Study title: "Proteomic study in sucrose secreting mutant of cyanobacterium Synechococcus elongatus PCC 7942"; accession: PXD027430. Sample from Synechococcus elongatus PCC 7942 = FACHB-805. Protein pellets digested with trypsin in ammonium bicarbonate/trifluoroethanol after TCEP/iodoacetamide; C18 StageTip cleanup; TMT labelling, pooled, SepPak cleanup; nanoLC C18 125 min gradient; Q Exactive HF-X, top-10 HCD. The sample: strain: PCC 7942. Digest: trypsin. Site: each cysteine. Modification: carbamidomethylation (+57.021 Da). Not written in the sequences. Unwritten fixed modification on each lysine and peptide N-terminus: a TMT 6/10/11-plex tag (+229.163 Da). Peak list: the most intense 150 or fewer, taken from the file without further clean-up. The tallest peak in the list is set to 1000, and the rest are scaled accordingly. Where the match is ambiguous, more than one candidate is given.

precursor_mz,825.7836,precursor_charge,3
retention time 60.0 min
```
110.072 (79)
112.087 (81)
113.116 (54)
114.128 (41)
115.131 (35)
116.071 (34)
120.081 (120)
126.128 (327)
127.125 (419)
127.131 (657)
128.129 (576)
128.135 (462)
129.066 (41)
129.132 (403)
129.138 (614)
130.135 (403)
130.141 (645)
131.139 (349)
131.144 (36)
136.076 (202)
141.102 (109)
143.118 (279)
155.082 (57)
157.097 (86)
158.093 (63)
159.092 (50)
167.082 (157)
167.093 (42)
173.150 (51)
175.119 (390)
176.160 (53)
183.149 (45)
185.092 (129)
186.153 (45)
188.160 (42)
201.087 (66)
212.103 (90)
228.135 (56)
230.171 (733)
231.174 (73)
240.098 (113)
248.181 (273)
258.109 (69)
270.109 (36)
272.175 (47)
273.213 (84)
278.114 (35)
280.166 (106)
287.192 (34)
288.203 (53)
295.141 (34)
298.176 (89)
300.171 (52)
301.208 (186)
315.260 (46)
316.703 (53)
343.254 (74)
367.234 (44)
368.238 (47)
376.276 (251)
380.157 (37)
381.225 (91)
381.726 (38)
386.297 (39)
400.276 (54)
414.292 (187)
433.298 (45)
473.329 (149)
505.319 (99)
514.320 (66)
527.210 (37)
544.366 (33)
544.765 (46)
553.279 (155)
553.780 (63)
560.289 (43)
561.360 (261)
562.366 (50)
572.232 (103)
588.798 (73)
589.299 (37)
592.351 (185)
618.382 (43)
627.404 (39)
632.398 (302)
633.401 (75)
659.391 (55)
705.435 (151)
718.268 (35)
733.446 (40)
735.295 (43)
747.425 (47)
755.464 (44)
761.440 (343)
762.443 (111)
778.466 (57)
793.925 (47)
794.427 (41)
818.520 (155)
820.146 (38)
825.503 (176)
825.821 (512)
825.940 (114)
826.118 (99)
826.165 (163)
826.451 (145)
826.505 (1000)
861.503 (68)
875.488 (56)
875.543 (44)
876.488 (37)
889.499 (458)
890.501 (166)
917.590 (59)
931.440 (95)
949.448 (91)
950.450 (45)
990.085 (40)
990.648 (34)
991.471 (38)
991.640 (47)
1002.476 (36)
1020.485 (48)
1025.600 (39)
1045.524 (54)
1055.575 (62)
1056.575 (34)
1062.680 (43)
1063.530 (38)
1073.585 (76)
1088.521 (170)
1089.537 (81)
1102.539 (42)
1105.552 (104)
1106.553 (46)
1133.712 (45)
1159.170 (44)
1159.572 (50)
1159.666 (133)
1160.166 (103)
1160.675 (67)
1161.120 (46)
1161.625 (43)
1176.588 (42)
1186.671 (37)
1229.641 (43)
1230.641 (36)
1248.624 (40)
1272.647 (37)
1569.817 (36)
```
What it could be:
  ALFAEQPSLIAPGGNAYTNRR (0.99)
Modified residues: only the fixed ones; Formula: C107[13C]4H176N31[15N]O32; Monoisotopic mass: 2474.3233 Da; Error: +2.3 ppm; Share of listed intensity explained: 56%; Backbone bonds with an ion: 11 of 20; From protein: C-phycocyanin beta subunit (cpcB1, P06539); Location: 59-79; Precursor neutral mass: 2474.329 Da; Order taken from the database: P7-S8, P12-R20
Marked peaks: 112.087 (immonium R-NH3), 120.081 (immonium F), 126.128 (tag reporter), 127.125 (tag reporter), 127.131 (tag reporter), 128.129 (tag reporter), 128.135 (tag reporter), 129.132 (tag reporter), 129.138 (tag reporter), 130.135 (tag reporter), 130.141 (tag reporter), 131.139 (tag reporter), 131.144 (tag reporter), 136.076 (immonium Y), 158.093 (y1-NH3), 175.119 (y1), 212.103 (int(PGG)), 230.171 (tag ion), 231.174 (tag ion iso1), 273.213 (a1), 280.166 (int(PSL-H2O)), 298.176 (int(PSL)), 301.208 (b1), 386.297 (a2), 414.292 (b2), 544.765 (y10-NH3(2+)), 553.279 (y10(2+)), 553.780 (y10(2+) iso1), 561.360 (b3), 562.366 (b3 iso1), 588.798 (y11(2+)), 589.299 (y11(2+) iso1), 632.398 (b4), 633.401 (b4 iso1), 733.446 (a5), 761.440 (b5), 762.443 (b5 iso1), 793.925 (y15(2+)), 794.427 (y15(2+) iso1), 861.503 (a6), 889.499 (b6), 890.501 (b6 iso1), 991.471 (y9-NH3), 1055.575 (b8-H2O), 1056.575 (b8-H2O iso1), 1073.585 (b8), 1088.521 (y10-NH3), 1105.552 (y10), 1106.553 (y10 iso1), 1176.588 (y11), 1186.671 (b9), 1272.647 (y12-NH3), 1569.817 (y15-NH3)